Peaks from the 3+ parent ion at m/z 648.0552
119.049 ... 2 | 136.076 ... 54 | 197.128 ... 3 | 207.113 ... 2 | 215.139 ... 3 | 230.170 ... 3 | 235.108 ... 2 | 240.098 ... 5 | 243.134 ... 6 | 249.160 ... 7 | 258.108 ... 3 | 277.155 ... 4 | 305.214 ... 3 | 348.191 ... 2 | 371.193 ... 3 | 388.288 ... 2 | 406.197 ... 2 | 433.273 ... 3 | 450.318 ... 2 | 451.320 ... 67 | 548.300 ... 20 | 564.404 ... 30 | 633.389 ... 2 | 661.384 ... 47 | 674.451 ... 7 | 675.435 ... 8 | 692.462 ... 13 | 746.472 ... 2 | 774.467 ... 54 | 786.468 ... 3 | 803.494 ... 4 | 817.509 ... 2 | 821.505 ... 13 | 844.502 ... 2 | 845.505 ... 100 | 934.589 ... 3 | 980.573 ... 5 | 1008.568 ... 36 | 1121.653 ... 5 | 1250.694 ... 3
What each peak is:
451.320 y1
564.404 y2
692.462 y3
821.505 y4
934.589 y5
433.273 b1
548.300 b2
661.384 b3
774.467 b4
845.505 b5
1008.568 b6
1121.653 b7
1250.694 b8
674.451 y3-H2O
675.435 y3-NH3
803.494 y4-H2O
633.389 a3
746.472 a4
817.509 a5
980.573 a6
207.113 int(AY-CO)
215.139 int(LE-CO)
235.108 int(AY)
240.098 int(EQ-H2O)
243.134 int(LE)
249.160 int(YL-CO)
258.108 int(EQ)
277.155 int(YL)
348.191 int(LAY)
371.193 int(LEQ)
406.197 int(YLE)
136.076 Imm-Y
305.214 cleaved tag
Rank 1: [TMTpro]-QDLLAYLEQIK[TMTpro] - very high, 99%
Molecular formula: C77[13C]14H150N16[15N]4O25
Error: +0.3 ppm
Intensity explained: 97%
Bond coverage: 10 of 10
From protein: Catenin alpha-3-like (LOC103054171, A0A9F3QRN8)
Residues: 19-29
Taxon: Python bivittatus
Measured neutral mass: 1941.144 Da
Residues whose order the peaks leave open: none

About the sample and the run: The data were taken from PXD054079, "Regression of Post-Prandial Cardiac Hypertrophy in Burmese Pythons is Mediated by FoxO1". Organism(s): Python bivittatus. Sample details: material: heart ventricle tissue; mixed: pooled feeding timepoints (TMT multiplex). Proteolysis: trypsin. Measured on Q Exactive HF-X. Where isotope peaks gave a fragment's charge, it was converted to its singly charged m/z.